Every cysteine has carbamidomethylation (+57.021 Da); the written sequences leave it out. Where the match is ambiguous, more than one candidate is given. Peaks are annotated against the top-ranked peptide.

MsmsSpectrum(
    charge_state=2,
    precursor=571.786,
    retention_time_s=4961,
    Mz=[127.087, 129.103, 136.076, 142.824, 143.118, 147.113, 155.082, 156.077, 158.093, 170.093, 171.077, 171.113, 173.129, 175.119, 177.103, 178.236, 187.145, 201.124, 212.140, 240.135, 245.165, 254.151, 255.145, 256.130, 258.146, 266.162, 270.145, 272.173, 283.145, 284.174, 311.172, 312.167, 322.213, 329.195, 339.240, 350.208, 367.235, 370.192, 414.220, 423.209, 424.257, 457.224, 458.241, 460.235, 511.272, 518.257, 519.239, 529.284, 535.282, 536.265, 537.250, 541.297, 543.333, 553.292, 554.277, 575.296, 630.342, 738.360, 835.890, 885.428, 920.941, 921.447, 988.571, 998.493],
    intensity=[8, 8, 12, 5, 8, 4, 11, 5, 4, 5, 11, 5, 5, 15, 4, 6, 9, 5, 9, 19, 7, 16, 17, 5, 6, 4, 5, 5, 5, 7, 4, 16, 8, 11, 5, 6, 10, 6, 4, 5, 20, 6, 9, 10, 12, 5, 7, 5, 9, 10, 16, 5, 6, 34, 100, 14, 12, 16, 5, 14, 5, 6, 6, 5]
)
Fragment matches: y1 +K (147.113) | y2 +H (284.174) | y5 +GSF (575.296) | y6 +Y (738.360) | y7 +F (885.428) | b2 +(+43.01)-TL (258.146) | y1-H2O (129.103) | y2-H2O (266.162) | y3-NH3 (414.220) | b2-H2O (240.135) | Y immonium (136.076)
Shortlist: {"(+43.01)-TLFYGSFHK": "highly likely"}
Modifications: carbamylation on the N-terminus; Formula: C55H75N13O14; Theoretical neutral mass: 1141.5556 Da; Matched intensity: 17%; Backbone bonds with an ion: 5 of 8; Source protein: Collagen alpha-1(XII) chain (COL12A1, Q99715); Location: 2642-2650; Species: Homo sapiens; Measured neutral mass: 1141.557 Da; Residues the ladder does not order: T1-L2, G5-F7

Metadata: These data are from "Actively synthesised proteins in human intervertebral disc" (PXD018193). The sample is from Homo sapiens. Sample details: material: annulus fibrosus; clinical group: adolescent idiopathic scoliosis (young, non-degenerated); treatment: ex vivo explant culture with heavy arginine and lysine in hypoxia (1% oxygen); time: 7 days; medium: arginine- and lysine-free alpha-MEM with 10% dialysed FBS, Arg6 and Lys4. The protein sample was treated with trypsin for digestion. Spectra from Orbitrap Fusion Lumos, fragmentation method HCD.